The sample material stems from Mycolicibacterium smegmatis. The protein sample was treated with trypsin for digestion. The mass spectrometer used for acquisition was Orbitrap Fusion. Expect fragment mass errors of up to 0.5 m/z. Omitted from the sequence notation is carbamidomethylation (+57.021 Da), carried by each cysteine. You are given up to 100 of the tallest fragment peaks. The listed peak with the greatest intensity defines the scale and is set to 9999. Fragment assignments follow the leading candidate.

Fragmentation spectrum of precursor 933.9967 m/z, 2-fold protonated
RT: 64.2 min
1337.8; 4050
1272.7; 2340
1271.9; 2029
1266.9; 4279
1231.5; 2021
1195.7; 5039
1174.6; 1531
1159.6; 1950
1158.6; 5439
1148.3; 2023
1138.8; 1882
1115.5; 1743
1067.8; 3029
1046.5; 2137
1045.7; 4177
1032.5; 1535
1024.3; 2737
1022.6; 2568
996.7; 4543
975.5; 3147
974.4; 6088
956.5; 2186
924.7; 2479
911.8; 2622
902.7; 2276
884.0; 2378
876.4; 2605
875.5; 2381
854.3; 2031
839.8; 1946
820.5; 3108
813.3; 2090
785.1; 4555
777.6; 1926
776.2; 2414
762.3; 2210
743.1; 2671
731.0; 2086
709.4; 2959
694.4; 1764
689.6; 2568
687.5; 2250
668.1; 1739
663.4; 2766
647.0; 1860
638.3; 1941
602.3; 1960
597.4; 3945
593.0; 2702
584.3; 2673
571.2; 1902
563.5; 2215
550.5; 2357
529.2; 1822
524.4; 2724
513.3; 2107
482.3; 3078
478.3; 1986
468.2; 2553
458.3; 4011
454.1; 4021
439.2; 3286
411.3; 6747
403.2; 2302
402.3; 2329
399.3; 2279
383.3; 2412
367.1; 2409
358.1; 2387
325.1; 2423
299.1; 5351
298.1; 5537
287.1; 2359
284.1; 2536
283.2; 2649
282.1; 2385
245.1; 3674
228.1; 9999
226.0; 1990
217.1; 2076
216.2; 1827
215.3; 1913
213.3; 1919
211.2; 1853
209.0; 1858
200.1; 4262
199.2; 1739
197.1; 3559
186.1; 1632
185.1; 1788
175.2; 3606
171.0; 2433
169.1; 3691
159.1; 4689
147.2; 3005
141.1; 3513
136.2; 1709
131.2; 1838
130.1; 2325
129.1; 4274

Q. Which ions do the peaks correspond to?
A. [(228.1, "b2"), (974.4, "y8"), (1158.6, "y10"), (785.1, "y14++"), (129.1, "y1-H2O"), (200.1, "a2"), (1045.7, "y9"), (454.1, "y4"), (975.5, "y8 M+1"), (820.5, "y15++"), (147.2, "y1"), (709.4, "b7"), (876.4, "b9-NH3"), (383.3, "y3"), (282.1, "b3-NH3"), (875.5, "b9-H2O"), (1046.5, "y9 M+1"), (1159.6, "y10 M+1"), (211.2, "b2-NH3"), (136.2, "immonium Y")]

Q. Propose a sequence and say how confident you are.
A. {"VQAPAELLAGYYHAVHK": "near certain"}

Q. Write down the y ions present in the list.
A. y1, y3, y4, y8, y9, y10, y14 and y15.